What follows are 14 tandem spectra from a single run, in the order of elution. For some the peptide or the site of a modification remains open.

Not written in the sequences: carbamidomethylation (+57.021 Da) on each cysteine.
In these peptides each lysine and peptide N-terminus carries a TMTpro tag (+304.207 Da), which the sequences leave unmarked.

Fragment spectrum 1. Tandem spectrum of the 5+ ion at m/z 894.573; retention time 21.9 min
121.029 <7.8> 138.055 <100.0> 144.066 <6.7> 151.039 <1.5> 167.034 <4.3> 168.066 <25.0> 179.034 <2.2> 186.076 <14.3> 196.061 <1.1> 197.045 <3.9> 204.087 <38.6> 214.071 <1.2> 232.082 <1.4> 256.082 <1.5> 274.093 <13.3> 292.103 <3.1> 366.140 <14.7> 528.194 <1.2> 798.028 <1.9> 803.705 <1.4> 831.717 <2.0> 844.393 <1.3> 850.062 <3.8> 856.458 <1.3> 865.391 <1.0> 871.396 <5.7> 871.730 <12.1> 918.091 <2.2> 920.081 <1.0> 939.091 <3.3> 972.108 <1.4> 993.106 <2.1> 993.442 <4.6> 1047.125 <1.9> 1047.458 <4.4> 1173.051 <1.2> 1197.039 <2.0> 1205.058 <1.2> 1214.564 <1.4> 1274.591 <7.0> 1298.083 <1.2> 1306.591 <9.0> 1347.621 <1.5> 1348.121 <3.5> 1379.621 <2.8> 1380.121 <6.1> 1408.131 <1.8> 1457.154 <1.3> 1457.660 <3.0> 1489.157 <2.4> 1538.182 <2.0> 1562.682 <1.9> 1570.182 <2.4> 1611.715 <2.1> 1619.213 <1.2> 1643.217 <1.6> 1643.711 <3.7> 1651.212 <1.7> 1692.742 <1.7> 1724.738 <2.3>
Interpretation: no confident match

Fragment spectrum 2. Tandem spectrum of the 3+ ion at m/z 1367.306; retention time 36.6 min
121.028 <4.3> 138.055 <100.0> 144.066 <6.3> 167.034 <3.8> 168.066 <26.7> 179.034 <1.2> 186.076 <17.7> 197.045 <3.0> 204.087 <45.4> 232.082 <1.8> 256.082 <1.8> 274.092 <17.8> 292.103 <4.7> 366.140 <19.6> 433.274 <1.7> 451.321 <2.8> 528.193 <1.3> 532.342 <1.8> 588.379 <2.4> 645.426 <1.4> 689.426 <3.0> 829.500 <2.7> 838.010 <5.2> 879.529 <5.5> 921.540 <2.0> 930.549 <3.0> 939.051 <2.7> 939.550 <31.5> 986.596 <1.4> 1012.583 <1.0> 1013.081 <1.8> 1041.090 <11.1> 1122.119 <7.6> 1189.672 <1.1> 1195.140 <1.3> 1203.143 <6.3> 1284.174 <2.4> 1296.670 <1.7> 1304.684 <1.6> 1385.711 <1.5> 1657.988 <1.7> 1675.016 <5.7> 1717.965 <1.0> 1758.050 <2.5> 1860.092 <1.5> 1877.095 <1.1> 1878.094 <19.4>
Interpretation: QVIQN[Glycan:HexNAc5Hex6Fuc1NeuAc1]VTHK
Est. probability: 90%
Other candidates: none in contention
Fragment ions: 138.055 HexNAc fragment oxonium | 204.087 HexNAc oxonium | 939.550 Y1++ | 168.066 HexNAc-2H2O oxonium | 366.140 HexHexNAc oxonium | 1878.094 Y1 | 274.092 NeuAc-H2O oxonium | 186.076 HexNAc-H2O oxonium | 1041.090 Y2++ | 1122.119 Y3++ | 1203.143 Y4++ | 144.066 HexNAc fragment oxonium | 1675.016 Y0 | 838.010 Y0++ | 292.103 NeuAc oxonium | 689.426 y(3) | 451.321 y(1) | 588.379 y(2) | 1284.174 Y5++ | 532.342 b(2) | 433.274 b(1) | 986.596 b(6) | 645.426 b(3) | 528.193 Hex2HexNAc oxonium | 1012.583 y(6)-H2O

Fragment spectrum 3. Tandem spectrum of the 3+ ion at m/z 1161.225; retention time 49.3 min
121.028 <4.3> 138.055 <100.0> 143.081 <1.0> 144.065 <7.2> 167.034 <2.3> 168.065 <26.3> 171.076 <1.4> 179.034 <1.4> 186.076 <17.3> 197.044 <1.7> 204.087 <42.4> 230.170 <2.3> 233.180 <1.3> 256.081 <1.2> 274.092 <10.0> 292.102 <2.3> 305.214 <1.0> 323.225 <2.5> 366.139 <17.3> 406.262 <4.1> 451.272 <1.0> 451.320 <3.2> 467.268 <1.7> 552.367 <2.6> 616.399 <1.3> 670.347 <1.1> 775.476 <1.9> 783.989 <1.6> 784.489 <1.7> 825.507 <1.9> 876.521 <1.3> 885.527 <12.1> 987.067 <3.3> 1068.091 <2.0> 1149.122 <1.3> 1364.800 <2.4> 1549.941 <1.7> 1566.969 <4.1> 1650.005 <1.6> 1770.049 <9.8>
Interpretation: TPLTAN[Glycan:HexNAc4Hex5NeuAc1]ITK with an M+1 precursor
Est. probability: 90%
Other candidates: none in contention
Fragment ions: 138.055 HexNAc fragment oxonium | 204.087 HexNAc oxonium | 168.065 HexNAc-2H2O oxonium | 366.139 HexHexNAc oxonium | 186.076 HexNAc-H2O oxonium | 885.527 Y1++ | 274.092 NeuAc-H2O oxonium | 1770.049 Y1 | 144.065 HexNAc fragment oxonium | 1566.969 Y0 | 406.262 b(1) | 987.067 Y2++ | 451.320 y(1) | 552.367 y(2) | 292.102 NeuAc oxonium | 1068.091 Y3++ | 784.489 Y0++ 13C | 783.989 Y0++ | 616.399 b(3) | 1149.122 Y4++ | 305.214 tag ion

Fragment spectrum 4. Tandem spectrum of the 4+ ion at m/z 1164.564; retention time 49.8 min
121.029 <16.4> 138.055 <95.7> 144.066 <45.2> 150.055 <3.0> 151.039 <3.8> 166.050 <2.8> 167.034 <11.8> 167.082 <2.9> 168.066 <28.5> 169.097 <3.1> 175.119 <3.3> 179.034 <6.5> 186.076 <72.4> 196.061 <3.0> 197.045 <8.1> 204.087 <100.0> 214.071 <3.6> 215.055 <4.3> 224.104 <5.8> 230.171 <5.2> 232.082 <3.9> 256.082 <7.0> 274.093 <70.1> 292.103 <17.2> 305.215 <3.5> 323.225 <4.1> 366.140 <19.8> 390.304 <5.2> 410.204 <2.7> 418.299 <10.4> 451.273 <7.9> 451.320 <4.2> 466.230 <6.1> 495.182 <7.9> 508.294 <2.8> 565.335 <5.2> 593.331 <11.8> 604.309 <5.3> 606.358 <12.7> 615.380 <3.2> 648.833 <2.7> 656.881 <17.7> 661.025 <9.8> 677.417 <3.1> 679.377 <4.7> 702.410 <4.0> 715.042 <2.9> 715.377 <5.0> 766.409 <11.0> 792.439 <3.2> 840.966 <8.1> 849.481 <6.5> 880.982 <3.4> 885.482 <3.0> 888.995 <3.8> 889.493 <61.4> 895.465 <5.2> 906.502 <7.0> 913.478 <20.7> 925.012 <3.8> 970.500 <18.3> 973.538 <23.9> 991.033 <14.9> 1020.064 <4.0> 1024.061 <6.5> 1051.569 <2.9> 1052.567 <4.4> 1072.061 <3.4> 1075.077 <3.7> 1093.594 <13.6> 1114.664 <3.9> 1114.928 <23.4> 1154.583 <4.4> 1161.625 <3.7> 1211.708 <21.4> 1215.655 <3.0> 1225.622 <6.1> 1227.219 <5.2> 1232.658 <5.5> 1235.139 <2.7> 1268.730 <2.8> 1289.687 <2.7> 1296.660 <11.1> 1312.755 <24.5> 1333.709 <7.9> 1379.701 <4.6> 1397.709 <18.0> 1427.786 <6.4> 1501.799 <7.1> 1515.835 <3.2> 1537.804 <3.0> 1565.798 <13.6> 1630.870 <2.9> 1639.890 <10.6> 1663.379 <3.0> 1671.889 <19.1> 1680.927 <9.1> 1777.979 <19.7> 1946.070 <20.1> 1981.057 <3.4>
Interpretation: IM[Oxidation]NSFGPSAATPAPPGVDTPPPSRPEK with O-linked sugar of composition HexNAc2Hex2NeuAc2 (+1312.455 Da) (unlocalised)
Est. probability: 90%
Other candidates: none in contention
Fragment ions: 204.087 HexNAc oxonium | 138.055 HexNAc fragment oxonium | 186.076 HexNAc-H2O oxonium | 274.093 NeuAc-H2O oxonium | 889.493 y(14)++ | 144.066 HexNAc fragment oxonium | 168.066 HexNAc-2H2O oxonium | 1312.755 y(9) | 973.538 y(16)++ | 1114.928 Y0+++ | 1211.708 y(8) | 913.478 b(5) | 1946.070 y(16) | 366.140 HexHexNAc oxonium | 1777.979 y(14) | 1671.889 Y0++ | 970.500 b(6) | 1397.709 b(11) | 656.881 y(9)++ | 292.103 NeuAc oxonium | 1565.798 b(13) | 606.358 y(8)++ | 593.331 y(14)+++ | 1296.660 b(10) | 766.409 b(4) | 418.299 b(1) | 1680.927 y(13) | 840.966 y(13)++ | 1333.709 b(11)-CH4SO | 1501.799 b(13)-CH4SO | 906.502 b(6)-CH4SO | 849.481 b(5)-CH4SO | 1024.061 y(17)++ | 1427.786 y(10) | 466.230 int. PPGVD | 1225.622 b(9) | 1232.658 b(10)-CH4SO | 565.335 b(2) | 895.465 b(5)-H2O | 390.304 a(1) | 679.377 b(3) | 1379.701 b(11)-H2O | 1154.583 b(8) | 451.320 y(1) | 702.410 b(4)-CH4SO | 1114.664 y(7) | 925.012 y(15)++ | 1161.625 b(9)-CH4SO | 305.215 tag ion | 880.982 y(14)-NH3++ | 615.380 b(3)-CH4SO | 792.439 y(12)++ | 677.417 y(3) | 169.097 int. PA | 1215.655 y(22)++ | 1537.804 a(13) | 885.482 a(5)

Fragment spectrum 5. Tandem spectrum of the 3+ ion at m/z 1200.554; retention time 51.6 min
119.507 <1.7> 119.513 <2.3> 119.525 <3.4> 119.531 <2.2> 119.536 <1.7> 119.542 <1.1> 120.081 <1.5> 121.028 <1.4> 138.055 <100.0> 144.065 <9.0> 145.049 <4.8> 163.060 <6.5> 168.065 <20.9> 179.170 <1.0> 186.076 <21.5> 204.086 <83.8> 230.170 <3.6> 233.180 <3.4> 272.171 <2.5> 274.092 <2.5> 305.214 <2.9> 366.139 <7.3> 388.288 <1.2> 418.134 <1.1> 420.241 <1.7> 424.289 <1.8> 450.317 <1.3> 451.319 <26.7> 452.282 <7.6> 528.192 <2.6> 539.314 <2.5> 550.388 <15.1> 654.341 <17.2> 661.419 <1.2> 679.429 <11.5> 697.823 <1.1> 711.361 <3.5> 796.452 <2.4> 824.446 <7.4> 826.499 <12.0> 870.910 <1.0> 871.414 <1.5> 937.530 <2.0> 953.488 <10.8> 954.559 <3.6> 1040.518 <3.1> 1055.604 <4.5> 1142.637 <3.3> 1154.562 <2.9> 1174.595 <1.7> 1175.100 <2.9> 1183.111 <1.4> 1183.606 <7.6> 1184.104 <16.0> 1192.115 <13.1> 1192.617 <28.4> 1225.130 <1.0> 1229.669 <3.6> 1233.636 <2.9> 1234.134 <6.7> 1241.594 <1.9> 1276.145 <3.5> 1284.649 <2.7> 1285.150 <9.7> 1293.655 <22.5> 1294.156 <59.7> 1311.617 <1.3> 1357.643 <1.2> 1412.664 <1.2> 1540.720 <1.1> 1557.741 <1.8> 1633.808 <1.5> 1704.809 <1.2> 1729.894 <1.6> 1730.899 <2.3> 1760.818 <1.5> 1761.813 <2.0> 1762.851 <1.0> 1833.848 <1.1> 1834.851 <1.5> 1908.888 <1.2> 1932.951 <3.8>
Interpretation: FSDGLESN[Glycan:HexNAc2Hex5]SSTQFEVK
Est. probability: 90%
Other candidates: none in contention
Fragment ions: 138.055 HexNAc fragment oxonium | 204.086 HexNAc oxonium | 1294.156 Y1++ 13C | 1192.617 Y0++ 13C | 451.319 y(1) | 1293.655 Y1++ | 186.076 HexNAc-H2O oxonium | 168.065 HexNAc-2H2O oxonium | 654.341 b(3) | 550.388 y(2) | 1192.115 Y0++ | 826.499 y(4) | 679.429 y(3) | 953.488 b(6) | 144.065 HexNAc fragment oxonium | 452.282 b(1) | 824.446 b(5) | 366.139 HexHexNAc oxonium | 1055.604 y(6) | 954.559 y(5) | 1229.669 y(8) | 711.361 b(4) | 1142.637 y(7) | 1040.518 b(7) | 1154.562 b(8) | 305.214 tag ion | 528.192 Hex2HexNAc oxonium | 539.314 b(2) | 796.452 a(5) | 1730.899 y(13) 13C | 937.530 y(5)-NH3 | 1241.594 b(9) | 1557.741 b(12) | 424.289 a(1) | 1729.894 y(13) | 1834.851 b(14) 13C | 120.081 Imm-F | 1704.809 b(13) | 661.419 y(3)-H2O | 1833.848 b(14) | 1540.720 b(12)-NH3

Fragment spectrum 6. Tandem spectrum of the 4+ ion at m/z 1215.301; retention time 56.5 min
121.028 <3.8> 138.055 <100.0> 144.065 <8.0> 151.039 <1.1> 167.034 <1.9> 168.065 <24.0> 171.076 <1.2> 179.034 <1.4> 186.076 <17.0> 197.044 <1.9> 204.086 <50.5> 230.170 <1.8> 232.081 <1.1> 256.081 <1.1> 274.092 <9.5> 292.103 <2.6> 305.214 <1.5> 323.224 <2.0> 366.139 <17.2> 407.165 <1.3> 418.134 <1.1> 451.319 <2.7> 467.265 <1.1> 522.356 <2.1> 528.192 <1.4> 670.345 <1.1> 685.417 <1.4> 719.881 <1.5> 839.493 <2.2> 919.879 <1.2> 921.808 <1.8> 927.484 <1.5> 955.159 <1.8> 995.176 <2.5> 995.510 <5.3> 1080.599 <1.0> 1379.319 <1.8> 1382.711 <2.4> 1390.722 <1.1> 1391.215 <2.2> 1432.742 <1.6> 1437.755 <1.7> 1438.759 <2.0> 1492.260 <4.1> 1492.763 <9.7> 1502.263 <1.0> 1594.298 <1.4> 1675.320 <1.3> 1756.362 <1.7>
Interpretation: no peptide assigned

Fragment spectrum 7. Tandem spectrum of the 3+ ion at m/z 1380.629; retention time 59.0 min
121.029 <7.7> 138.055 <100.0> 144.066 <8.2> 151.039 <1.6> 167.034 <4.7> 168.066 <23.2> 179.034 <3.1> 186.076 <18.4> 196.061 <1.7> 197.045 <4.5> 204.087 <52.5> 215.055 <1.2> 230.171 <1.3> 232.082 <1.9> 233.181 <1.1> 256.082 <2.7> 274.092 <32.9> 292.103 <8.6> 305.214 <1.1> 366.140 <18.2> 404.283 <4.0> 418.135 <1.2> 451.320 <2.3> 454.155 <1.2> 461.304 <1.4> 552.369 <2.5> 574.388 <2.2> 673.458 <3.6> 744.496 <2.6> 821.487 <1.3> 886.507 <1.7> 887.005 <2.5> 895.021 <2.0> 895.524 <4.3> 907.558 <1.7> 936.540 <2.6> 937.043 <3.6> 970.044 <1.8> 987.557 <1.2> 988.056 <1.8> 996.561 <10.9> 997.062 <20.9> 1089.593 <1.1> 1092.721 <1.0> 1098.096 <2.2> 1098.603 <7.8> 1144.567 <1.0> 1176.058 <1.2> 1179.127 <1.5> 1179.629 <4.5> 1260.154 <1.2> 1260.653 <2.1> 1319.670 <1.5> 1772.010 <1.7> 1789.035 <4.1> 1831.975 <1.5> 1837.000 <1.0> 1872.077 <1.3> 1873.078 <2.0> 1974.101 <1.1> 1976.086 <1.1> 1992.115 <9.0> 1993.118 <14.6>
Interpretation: VGLVAYSNETK carrying about 2351 Da of N-glycan of unsettled composition
Est. probability: 90%
Other candidates: none in contention
Fragment ions: 138.055 HexNAc fragment oxonium | 204.087 HexNAc oxonium | 274.092 NeuAc-H2O oxonium | 168.066 HexNAc-2H2O oxonium | 997.062 Y1++ 13C | 186.076 HexNAc-H2O oxonium | 366.140 HexHexNAc oxonium | 1993.118 Y1 13C | 996.561 Y1++ | 1992.115 Y1 | 292.103 NeuAc oxonium | 144.066 HexNAc fragment oxonium | 895.524 Y0++ 13C | 1789.035 Y0 | 404.283 b(1) | 673.458 b(4) | 744.496 b(5) | 552.369 y(2) | 451.320 y(1) | 574.388 b(3) | 1098.096 Y2++ | 1260.653 Y4++ 13C | 895.021 Y0++ | 907.558 b(6) | 1179.127 Y3++ | 461.304 b(2) | 1260.154 Y4++ | 305.214 tag ion

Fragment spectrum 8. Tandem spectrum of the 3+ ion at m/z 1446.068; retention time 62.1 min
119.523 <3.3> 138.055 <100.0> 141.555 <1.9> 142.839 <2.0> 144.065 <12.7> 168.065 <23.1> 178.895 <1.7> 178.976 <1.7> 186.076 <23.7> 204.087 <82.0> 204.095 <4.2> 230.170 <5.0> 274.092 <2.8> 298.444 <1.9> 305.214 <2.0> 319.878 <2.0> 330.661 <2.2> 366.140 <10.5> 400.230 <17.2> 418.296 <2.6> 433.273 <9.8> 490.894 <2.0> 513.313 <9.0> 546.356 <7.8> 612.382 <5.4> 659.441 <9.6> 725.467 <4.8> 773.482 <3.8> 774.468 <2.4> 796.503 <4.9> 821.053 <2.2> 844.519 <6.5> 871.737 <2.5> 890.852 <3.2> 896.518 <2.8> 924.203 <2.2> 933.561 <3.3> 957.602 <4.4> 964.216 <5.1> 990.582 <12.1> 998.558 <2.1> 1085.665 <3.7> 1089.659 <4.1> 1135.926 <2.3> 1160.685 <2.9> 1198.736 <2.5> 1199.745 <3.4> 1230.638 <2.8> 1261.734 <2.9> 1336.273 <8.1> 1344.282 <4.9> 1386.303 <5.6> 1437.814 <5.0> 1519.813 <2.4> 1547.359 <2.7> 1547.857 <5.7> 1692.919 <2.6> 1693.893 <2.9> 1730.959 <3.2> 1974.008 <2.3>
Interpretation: QLINALQINNTAVGHALVLPAGR plus an N-glycan near 1648 Da; its composition is open, taking the precursor as the M+1 isotope peak
Est. probability: 90%
Other candidates: none in contention
Fragment ions: 138.055 HexNAc fragment oxonium | 204.087 HexNAc oxonium | 186.076 HexNAc-H2O oxonium | 168.065 HexNAc-2H2O oxonium | 400.230 y(4) | 144.065 HexNAc fragment oxonium | 990.582 y(10) | 366.140 HexHexNAc oxonium | 433.273 b(1) | 659.441 b(3) | 513.313 y(5) | 546.356 b(2) | 844.519 b(5) | 1547.857 Y2++ 13C | 612.382 y(6) | 964.216 Y1+++ | 796.503 y(8) | 1344.282 Y0++ | 725.467 y(7) | 957.602 b(6) | 1089.659 y(11) | 773.482 b(4) | 1085.665 b(7) | 1199.745 b(8) 13C | 933.561 y(9) | 1730.959 y(17) | 1160.685 y(12) | 1261.734 y(13) | 896.518 Y0+++ | 1547.359 Y2++ | 1198.736 b(8) | 305.214 tag ion

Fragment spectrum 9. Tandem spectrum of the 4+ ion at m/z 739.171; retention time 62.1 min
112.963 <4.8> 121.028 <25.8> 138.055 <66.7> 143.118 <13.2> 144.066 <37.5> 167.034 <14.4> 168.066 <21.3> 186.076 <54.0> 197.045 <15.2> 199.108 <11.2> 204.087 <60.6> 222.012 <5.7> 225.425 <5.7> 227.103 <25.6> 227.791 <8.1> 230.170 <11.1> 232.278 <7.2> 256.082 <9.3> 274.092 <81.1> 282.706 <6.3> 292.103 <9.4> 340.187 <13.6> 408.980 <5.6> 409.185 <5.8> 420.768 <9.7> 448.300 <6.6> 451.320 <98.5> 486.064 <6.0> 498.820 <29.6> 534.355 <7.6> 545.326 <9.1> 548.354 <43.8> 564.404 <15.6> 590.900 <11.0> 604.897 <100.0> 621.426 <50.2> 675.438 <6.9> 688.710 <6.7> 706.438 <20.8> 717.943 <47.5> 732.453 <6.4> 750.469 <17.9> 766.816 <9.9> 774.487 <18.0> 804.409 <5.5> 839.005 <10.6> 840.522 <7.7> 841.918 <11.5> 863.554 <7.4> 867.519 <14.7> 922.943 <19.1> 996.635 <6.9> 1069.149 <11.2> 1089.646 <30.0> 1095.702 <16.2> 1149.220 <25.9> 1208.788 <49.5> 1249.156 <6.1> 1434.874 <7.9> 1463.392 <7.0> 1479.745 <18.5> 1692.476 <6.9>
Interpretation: KSATVIPEIEGIK and O-linked sugar of composition HexNAc1Hex1NeuAc1 (+656.228 Da), position not fixed by the fragments
Est. probability: 90%
Other candidates: none in contention
Fragment ions: 604.897 b(6)++ | 451.320 y(1) | 274.092 NeuAc-H2O oxonium | 138.055 HexNAc fragment oxonium | 204.087 HexNAc oxonium | 186.076 HexNAc-H2O oxonium | 621.426 y(3) | 1208.788 b(6) | 717.943 b(8)++ | 548.354 b(5)++ | 144.066 HexNAc fragment oxonium | 1089.646 y(7) | 498.820 b(4)++ | 1149.220 Y0++ | 227.103 int. PE | 168.066 HexNAc-2H2O oxonium | 774.487 b(9)++ | 750.469 y(4) | 1095.702 b(5) | 564.404 y(2) | 867.519 b(11)++ | 340.187 int. IPE | 199.108 int. PE-CO | 839.005 b(10)++ | 292.103 NeuAc oxonium | 545.326 y(7)++ | 1434.874 b(8) | 863.554 y(5) | 996.635 b(4) | 448.300 b(3)++ | 732.453 y(4)-H2O | 282.706 y(2)++

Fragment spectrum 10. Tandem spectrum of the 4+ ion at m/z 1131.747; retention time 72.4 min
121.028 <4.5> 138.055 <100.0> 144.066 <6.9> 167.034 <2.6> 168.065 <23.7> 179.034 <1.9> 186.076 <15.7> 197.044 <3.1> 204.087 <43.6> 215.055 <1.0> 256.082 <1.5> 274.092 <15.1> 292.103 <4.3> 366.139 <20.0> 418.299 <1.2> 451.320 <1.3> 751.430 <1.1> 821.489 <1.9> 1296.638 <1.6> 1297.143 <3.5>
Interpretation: unknown

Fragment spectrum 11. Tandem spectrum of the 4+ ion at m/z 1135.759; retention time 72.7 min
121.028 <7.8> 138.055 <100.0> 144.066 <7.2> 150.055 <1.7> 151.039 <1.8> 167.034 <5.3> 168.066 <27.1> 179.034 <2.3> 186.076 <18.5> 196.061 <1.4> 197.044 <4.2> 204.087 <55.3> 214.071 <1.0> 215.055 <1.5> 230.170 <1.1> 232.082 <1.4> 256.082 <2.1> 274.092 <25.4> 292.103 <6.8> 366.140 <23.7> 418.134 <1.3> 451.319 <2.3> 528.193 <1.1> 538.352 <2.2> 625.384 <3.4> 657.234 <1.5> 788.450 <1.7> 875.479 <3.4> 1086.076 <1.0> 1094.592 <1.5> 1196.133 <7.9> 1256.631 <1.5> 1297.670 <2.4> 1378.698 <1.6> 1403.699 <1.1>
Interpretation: NETYQLFLSYSSK carrying about 2352 Da of N-glycan of unsettled composition
Est. probability: 90%
Other candidates: none in contention
Fragment ions: 138.055 HexNAc fragment oxonium | 204.087 HexNAc oxonium | 168.066 HexNAc-2H2O oxonium | 274.092 NeuAc-H2O oxonium | 366.140 HexHexNAc oxonium | 186.076 HexNAc-H2O oxonium | 1196.133 Y1++ | 144.066 HexNAc fragment oxonium | 292.103 NeuAc oxonium | 625.384 y(3) | 875.479 y(5) | 1297.670 Y2++ | 451.319 y(1) | 538.352 y(2) | 788.450 y(4) | 1378.698 Y3++ | 1094.592 Y0++ | 657.234 HexHexNAcNeuAc oxonium | 528.193 Hex2HexNAc oxonium

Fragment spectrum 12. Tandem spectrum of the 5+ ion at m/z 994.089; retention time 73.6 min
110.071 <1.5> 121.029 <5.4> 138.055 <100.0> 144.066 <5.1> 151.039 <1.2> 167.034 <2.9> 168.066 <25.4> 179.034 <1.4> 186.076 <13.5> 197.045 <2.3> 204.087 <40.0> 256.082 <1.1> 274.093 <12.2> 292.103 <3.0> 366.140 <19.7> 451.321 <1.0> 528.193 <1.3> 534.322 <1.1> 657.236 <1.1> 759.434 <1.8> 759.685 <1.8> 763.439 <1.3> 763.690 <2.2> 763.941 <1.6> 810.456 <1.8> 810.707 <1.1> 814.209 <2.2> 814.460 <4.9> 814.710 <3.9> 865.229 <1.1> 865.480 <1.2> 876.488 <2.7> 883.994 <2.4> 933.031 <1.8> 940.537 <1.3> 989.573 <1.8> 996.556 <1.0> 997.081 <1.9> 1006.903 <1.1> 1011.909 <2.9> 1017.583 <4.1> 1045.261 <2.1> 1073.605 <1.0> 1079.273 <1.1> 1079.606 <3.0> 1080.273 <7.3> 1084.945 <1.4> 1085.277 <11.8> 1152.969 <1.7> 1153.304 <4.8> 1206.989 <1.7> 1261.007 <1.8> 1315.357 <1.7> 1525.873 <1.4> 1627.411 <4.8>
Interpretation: VDKDLQSLEDILHQVENK plus an N-glycan near 1931 Da; its composition is open
Est. probability: 90%
Other candidates: none in contention
Fragment ions: 138.055 HexNAc fragment oxonium | 204.087 HexNAc oxonium | 168.066 HexNAc-2H2O oxonium | 366.140 HexHexNAc oxonium | 186.076 HexNAc-H2O oxonium | 1080.273 Y1+++ | 144.066 HexNAc fragment oxonium | 876.488 b(10)++ | 933.031 b(11)++ | 989.573 b(12)++ | 759.685 Y0++++ | 810.456 b(9)-NH3++ | 110.071 Imm-H | 528.193 Hex2HexNAc oxonium | 451.321 y(1)

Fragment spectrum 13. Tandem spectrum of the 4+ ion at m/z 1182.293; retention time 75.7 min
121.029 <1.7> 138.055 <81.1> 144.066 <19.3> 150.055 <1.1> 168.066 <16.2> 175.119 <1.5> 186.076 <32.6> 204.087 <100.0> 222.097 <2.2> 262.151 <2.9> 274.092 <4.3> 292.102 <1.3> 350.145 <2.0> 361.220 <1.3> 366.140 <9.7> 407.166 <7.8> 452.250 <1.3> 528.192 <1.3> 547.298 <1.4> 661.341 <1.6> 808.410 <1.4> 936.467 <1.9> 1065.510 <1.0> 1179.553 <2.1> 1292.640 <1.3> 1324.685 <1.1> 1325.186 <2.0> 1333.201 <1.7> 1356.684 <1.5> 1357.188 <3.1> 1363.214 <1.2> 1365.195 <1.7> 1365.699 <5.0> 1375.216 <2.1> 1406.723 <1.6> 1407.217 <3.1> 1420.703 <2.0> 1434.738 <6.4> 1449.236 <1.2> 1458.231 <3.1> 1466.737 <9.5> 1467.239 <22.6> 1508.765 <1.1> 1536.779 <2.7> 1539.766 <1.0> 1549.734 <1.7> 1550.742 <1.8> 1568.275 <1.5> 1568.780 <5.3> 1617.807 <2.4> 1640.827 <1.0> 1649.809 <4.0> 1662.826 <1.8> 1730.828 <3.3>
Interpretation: M[Oxidation]LNTSSLLEQLNEQFNWVSR carrying about 1997 Da of N-glycan of unsettled composition
Est. probability: 90%
Other candidates: none in contention
Fragment ions: 204.087 HexNAc oxonium | 138.055 HexNAc fragment oxonium | 186.076 HexNAc-H2O oxonium | 1467.239 Y1++ 13C | 144.066 HexNAc fragment oxonium | 168.066 HexNAc-2H2O oxonium | 366.140 HexHexNAc oxonium | 1466.737 Y1++ | 1568.780 Y2++ 13C | 1365.699 Y0++ 13C | 262.151 y(2) | 1179.553 y(9) | 1420.703 y(11) | 936.467 y(7) | 1550.742 y(12) 13C | 1662.826 y(13) | 1365.195 Y0++ | 1549.734 y(12) | 661.341 y(5) | 175.119 y(1) | 1568.275 Y2++ | 808.410 y(6) | 547.298 y(4) | 361.220 y(3) | 452.250 b(1) | 1292.640 y(10) | 528.192 Hex2HexNAc oxonium | 1065.510 y(8) | 1539.766 Y1+Fuc++

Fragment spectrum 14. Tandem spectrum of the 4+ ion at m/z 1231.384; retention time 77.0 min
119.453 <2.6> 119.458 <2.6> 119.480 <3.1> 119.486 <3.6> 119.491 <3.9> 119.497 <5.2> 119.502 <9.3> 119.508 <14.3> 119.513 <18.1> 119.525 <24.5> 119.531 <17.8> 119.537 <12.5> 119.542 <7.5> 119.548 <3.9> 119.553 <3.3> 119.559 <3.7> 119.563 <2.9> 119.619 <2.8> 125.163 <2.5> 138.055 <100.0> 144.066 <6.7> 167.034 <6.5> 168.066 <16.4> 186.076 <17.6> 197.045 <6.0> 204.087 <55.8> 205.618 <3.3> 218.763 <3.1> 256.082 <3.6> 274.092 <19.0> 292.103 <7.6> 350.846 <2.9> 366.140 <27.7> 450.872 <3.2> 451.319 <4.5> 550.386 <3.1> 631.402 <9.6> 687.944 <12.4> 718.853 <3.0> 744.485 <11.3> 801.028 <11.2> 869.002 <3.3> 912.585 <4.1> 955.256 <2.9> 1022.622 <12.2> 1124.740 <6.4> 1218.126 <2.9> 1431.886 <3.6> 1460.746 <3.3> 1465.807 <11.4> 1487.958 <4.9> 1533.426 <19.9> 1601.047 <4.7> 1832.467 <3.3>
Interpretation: APLGGVILVHLIIPGLNETTVK carrying about 2060 Da of N-glycan of unsettled composition
Est. probability: 90%
Other candidates: none in contention
Fragment ions: 138.055 HexNAc fragment oxonium | 204.087 HexNAc oxonium | 366.140 HexHexNAc oxonium | 1533.426 Y1++ | 274.092 NeuAc-H2O oxonium | 186.076 HexNAc-H2O oxonium | 168.066 HexNAc-2H2O oxonium | 687.944 b(11)++ | 1022.622 Y1+++ | 744.485 b(12)++ | 801.028 b(13)++ | 631.402 b(10)++ | 292.103 NeuAc oxonium | 144.066 HexNAc fragment oxonium | 1124.740 b(9) | 1487.958 b(12) | 1601.047 b(13) | 451.319 y(1) | 912.585 b(7) | 1431.886 Y0++ | 550.386 y(2)

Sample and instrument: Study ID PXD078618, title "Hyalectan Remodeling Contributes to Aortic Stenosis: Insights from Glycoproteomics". The sample material stems from Homo sapiens. Glycoproteomic profiling of human aortic valve leaflets to study extracellular matrix and proteoglycan (hyalectan) remodeling in calcific aortic valve disease. Control valves from transplant donors were compared with noncalcified and calcified regions of diseased valves, multiplexed by TMTpro labelling with a pooled reference channel. Recorded for this sample: material: aortic valve leaflet; extract: guanidine HCl extract, glycopeptide enriched (HILIC-Z); multiplexed groups: control valve, noncalcified and calcified regions of diseased valve, pooled reference. The digest was prepared with trypsin. These are HCD spectra acquired on Orbitrap Ascend.